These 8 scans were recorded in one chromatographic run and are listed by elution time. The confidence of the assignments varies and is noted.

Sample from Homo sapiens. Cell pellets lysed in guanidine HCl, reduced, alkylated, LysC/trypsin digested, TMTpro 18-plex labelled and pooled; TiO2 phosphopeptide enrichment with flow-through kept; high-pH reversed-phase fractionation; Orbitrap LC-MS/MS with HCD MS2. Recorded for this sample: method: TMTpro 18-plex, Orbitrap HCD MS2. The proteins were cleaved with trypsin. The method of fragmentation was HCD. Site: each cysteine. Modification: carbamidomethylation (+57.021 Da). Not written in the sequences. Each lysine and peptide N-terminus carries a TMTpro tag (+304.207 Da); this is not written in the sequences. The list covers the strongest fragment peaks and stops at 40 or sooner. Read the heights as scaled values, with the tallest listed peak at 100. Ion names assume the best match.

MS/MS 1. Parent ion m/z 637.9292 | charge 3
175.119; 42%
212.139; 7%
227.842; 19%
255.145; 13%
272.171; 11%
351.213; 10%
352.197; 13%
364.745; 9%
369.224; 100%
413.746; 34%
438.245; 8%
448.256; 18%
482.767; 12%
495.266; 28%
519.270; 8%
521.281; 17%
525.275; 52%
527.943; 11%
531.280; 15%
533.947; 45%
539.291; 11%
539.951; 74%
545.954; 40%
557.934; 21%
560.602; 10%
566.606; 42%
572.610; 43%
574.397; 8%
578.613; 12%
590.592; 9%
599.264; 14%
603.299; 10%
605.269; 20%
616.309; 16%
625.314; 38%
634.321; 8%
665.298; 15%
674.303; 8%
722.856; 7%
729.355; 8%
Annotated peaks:
175.119  y1 +R
272.171  y2 +P
369.224  y3 +P
574.397  b2 +IR
413.746  b4²⁺ +HD
255.145  y2-NH3
351.213  y3-H2O
352.197  y3-NH3
438.245  y4-H3PO4
539.291  y5-H3PO4
448.256  b5-H3PO4²⁺
605.269  prec-H3PO4³⁺
Top hit: IRHDS(ph)S(ph)DTS(ph)PPR
Reliability: high
Other possibilities: IRHDS(ph)SDT(ph)S(ph)PPR (very low)
Precursor mass error: +0.4 ppm; Bond coverage: 5 of 11; Species: Homo sapiens

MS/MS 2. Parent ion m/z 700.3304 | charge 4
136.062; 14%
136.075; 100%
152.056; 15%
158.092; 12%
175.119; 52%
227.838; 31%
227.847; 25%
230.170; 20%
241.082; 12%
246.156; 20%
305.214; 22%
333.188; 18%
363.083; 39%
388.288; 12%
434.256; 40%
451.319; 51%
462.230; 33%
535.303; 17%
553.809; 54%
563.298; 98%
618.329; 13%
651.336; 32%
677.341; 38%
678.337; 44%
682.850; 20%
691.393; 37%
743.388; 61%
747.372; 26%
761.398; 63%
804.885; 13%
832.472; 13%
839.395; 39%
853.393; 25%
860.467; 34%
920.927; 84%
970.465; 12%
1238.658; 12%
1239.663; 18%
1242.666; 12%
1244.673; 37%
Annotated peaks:
175.119  y1 +R
246.156  y2 +A
333.188  y3 +S
462.230  y4 +E
553.809  y7²⁺ +PKD
618.329  y8²⁺ +E
682.850  y9²⁺ +E
747.372  y10²⁺ +E
804.885  y11²⁺ +D
434.256  b1 +E
563.298  b2 +E
761.398  b4 +PT
860.467  b5 +V
158.092  y1-NH3
839.395  y12-H3PO4²⁺
920.927  y13-H3PO4²⁺
970.465  y14-H3PO4²⁺
743.388  b4-H2O
535.303  a2
832.472  a5
136.075  Imm-Y
305.214  intact tag
Top hit: EEPTVYS(ph)DEEEPKDESAR
Reliability: very high
Precursor mass error: +3.5 ppm; Bond coverage: 13 of 17; Species: Homo sapiens; Cleavage: one end was not made by the enzyme

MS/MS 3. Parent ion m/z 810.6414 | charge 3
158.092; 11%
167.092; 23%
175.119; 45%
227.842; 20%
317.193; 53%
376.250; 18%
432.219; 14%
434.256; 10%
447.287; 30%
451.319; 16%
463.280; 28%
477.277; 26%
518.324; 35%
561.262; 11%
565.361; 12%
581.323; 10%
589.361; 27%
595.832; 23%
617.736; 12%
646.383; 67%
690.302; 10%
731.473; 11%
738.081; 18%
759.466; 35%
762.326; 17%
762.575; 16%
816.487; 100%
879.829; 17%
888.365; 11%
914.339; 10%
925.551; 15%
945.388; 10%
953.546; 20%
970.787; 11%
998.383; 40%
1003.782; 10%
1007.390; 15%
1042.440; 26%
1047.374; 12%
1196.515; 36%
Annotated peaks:
451.319  y1 +K
565.361  y2 +N
434.256  b1 +E
581.323  b2 +F
Top hit: EFVS(ph)S(ph)DES(ph)SS(ph)GENK
Reliability: very low
Other possibilities: EFVS(ph)S(ph)DESS(ph)S(ph)GENK (very low); EFVS(ph)SDES(ph)S(ph)S(ph)GENK (very low); EFVS(ph)S(ph)DES(ph)S(ph)SGENK (very low)

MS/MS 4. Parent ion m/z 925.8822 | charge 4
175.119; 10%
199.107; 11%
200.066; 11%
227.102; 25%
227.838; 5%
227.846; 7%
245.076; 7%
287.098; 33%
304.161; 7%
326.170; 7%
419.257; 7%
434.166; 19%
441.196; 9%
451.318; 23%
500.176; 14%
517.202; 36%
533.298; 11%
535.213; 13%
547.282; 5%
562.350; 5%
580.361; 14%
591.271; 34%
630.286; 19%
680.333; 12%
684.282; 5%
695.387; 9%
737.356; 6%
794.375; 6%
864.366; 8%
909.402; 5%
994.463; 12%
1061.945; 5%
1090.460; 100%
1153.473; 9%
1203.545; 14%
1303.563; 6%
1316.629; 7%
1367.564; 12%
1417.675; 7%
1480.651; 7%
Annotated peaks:
451.318  y1 +K
580.361  y2 +E
695.387  y3 +D
419.257  b1 +N
533.298  b2 +N
680.333  b3 +M(ox)
737.356  b4 +G
794.375  b5 +G
909.402  b6 +D
1153.473  b8 +ED
1367.564  b10 +VD
1480.651  b11 +L
562.350  y2-H2O
994.463  y6-H3PO4
1061.945  y17-H3PO4²⁺
1303.563  b10-CH4SO
326.170  DLP internal
441.196  PEVD internal
Top hit: NNM(ox)GGDEDVDLPEVDGADDDSQDS(ph)DDEK
Reliability: moderate
Other possibilities: NNM(ox)GGDEDVDLPEVDGADDDS(ph)QDSDDEK (very low)
Species: Homo sapiens

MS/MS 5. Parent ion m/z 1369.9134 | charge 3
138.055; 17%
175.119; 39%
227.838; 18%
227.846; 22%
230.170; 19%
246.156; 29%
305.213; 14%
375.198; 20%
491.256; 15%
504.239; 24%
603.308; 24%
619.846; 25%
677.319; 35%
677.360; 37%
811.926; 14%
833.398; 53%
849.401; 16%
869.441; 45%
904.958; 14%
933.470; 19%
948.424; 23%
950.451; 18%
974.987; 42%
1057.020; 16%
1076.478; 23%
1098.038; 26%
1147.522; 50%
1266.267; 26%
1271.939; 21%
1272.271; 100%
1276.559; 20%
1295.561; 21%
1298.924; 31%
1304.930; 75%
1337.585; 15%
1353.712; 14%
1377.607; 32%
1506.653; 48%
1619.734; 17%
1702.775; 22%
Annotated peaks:
175.119  y1 +R
246.156  y2 +A
375.198  y3 +E
504.239  y4 +E
603.308  y5 +V
833.398  y7 +TE
948.424  y8 +D
1076.478  y9 +Q
1147.522  y10 +A
1276.559  y11 +E
1377.607  y12 +T
1506.653  y13 +E
1619.734  y14 +I
619.846  b5²⁺
1353.712  b6 +D
677.360  b6²⁺
1702.775  y15-H3PO4
811.926  b9-H3PO4²⁺
869.441  b10-H3PO4²⁺
904.958  b11-H3PO4²⁺
933.470  b12-H3PO4²⁺
305.213  intact tag
Top hit: KQEEDDSLS(ph)DAGT(ph)YT(ph)IETEAQDTEVEEAR
Reliability: low
Other possibilities: KQEEDDS(ph)LSDAGT(ph)YT(ph)IETEAQDTEVEEAR (very low); KQEEDDSLS(ph)DAGTY(ph)T(ph)IETEAQDTEVEEAR (very low); KQEEDDS(ph)LSDAGTY(ph)T(ph)IETEAQDTEVEEAR (very low)
Species: Homo sapiens

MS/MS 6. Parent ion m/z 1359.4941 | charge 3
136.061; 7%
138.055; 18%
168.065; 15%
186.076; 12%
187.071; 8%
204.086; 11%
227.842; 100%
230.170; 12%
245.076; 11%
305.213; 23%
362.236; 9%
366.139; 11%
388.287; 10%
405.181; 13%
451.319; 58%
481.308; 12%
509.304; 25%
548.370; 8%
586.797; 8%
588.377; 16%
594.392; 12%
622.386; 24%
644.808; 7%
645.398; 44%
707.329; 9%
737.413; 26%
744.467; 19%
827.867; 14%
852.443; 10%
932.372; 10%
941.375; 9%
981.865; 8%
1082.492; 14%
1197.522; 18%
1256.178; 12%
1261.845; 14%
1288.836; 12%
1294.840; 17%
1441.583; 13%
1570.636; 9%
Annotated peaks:
451.319  y1 +K
588.377  y2 +H
645.398  y3 +G
744.467  y4 +V
362.236  b1 +G
509.304  b2 +F
622.386  b3 +I
586.797  y8-H3PO4²⁺
481.308  a2
594.392  a3
305.213  intact tag
Top hit: GFINDDDDEDEGEEDEGS(ph)DS(ph)GDS(ph)EDDVGHK
Reliability: very low

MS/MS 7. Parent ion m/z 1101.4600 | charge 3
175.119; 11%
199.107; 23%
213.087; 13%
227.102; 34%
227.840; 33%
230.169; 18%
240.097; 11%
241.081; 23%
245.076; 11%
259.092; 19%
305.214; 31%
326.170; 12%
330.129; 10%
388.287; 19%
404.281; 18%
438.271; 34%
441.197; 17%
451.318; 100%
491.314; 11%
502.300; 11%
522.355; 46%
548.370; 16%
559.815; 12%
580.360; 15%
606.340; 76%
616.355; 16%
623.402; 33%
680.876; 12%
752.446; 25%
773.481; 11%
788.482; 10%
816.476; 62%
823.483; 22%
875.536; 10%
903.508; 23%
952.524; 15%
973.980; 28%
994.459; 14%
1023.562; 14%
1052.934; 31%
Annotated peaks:
451.318  y1 +K
522.355  y2 +A
623.402  y3 +T
752.446  y4 +E
823.483  y5 +A
952.524  y6 +E
1023.562  y7 +A
404.281  b1 +V
491.314  b2 +S
606.340  b3 +D
816.476  b5 +PI
903.508  b6 +S
788.482  a5
213.087  DP internal
241.081  EE-H2O internal
259.092  EE internal
326.170  DPI internal
330.129  EEA internal
305.214  intact tag
Top hit: VSDPISTS(ph)ES(ph)S(ph)EEEEEAEAETAK
Reliability: very low
Other possibilities: VSDPIST(ph)S(ph)ES(ph)SEEEEEAEAETAK (very low); VSDPIST(ph)SES(ph)S(ph)EEEEEAEAETAK (very low); VSDPIST(ph)S(ph)ESS(ph)EEEEEAEAETAK (very low)
Species: Homo sapiens

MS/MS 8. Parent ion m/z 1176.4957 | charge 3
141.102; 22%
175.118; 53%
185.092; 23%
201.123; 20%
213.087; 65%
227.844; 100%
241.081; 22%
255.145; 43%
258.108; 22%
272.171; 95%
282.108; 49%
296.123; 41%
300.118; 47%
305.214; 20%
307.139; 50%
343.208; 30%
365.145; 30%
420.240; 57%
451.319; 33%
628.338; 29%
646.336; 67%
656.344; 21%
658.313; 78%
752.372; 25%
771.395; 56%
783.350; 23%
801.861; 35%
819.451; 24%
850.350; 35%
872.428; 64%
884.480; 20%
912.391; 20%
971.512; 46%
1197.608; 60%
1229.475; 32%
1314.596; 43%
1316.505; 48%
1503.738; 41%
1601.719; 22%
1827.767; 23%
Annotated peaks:
175.118  y1 +R
272.171  y2 +P
343.208  y3 +A
658.313  y6 +GEE
771.395  y7 +L
884.480  y8 +I
971.512  y9 +S
1197.608  y11 +PE
850.350  y15²⁺
783.350  b4
912.391  b5 +E
1229.475  b8 +DSD
1316.505  b9 +S
1827.767  b14
255.145  y2-NH3
1601.719  y15-H3PO4
185.092  SP internal
201.123  SI internal
213.087  PD internal
282.108  DSP-H2O internal
300.118  DSP internal
305.214  intact tag
Top hit: M(ox)ESDEDSDSPDSIVPAS(ph)S(ph)PESILGEEAPR isolated at M+1
Reliability: high
Bond coverage: 13 of 28; Species: Homo sapiens